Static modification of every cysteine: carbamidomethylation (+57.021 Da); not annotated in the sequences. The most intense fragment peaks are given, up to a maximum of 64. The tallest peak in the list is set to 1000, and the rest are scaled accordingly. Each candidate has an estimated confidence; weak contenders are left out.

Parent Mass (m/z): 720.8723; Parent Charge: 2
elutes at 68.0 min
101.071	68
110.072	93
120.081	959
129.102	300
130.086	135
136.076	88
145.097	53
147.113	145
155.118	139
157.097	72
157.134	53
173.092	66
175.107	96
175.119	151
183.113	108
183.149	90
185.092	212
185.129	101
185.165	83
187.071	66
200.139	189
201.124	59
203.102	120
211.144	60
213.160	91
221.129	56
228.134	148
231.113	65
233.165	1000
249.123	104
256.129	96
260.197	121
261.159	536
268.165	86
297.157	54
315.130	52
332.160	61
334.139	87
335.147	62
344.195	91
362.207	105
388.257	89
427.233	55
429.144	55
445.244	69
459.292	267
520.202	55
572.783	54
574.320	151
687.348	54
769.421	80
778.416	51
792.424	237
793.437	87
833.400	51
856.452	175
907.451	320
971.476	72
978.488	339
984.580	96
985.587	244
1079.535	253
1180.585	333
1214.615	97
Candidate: LFTTADAFDAQLK
Reliability: secure, 99%
Mods: none
Molecular formula: C66H101N15O21
Error: +0.3 ppm
Share of listed intensity explained: 68%
Bond coverage: 10 of 12
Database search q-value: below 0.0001
Organism: Myxococcus xanthus
Neutral mass: 1439.730 Da
Matched peaks: a2 233.17, immonium F 120.08, b2 261.16, y9 978.49, y11 1180.59, y8 907.45, y1-H2O 129.10, y4 459.29, y10 1079.54, y7 792.42, internal TT-H2O 185.09, y5 574.32, y1 147.11, y1-NH3 130.09, y2 260.20, internal TT 203.10, b3 362.21, internal FT 249.12, internal TT-CO 175.11, b3-H2O 344.20, y3 388.26, internal DAF 334.14, b4-H2O 445.24, immonium Q 101.07, internal TA 173.09, internal AD 187.07, internal FT-H2O 231.11, internal FT-CO 221.13, internal TA-CO 145.10, internal DAQ 315.13

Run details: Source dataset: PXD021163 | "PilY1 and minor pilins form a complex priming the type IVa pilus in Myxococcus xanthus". This one is from Myxococcus xanthus DK 1622. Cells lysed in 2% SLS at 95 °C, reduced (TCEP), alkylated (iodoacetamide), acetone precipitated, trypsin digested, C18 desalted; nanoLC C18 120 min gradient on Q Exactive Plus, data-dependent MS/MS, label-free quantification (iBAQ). Conditions of this sample: strain: DK1622 derivative. Digest: trypsin.